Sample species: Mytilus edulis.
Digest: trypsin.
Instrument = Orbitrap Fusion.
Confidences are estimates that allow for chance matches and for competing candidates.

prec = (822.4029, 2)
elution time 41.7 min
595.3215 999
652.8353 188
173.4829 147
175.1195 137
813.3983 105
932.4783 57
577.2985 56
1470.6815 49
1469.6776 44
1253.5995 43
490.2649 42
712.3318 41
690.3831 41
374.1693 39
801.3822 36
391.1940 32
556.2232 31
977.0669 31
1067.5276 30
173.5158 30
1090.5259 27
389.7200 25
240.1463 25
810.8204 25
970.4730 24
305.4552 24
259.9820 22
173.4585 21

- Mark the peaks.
  m/z 175.1195: y1 +R
m/z 391.1940: y3 +SE
m/z 490.2649: y4 +V
m/z 577.2985: y5 +S
m/z 690.3831: y6 +L
m/z 932.4783: y8 +NQ
m/z 595.3215: y10²⁺ +TR
m/z 652.8353: y11²⁺ +D
m/z 556.2232: b5
m/z 712.3318: b6 +R
m/z 1067.5276: b9 +NQL
m/z 1253.5995: b11 +SV
m/z 1469.6776: b13 +SE
m/z 374.1693: y3-NH3
m/z 813.3983: parent-H2O²⁺
m/z 1470.6815: b13 isotope

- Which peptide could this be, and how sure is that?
    (-17.03)-QLDDTRNQLSVSER: 99%

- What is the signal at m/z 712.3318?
  That peak, m/z 712.3318, is b6: the first 6 residues (QLDDTR), charge 1+.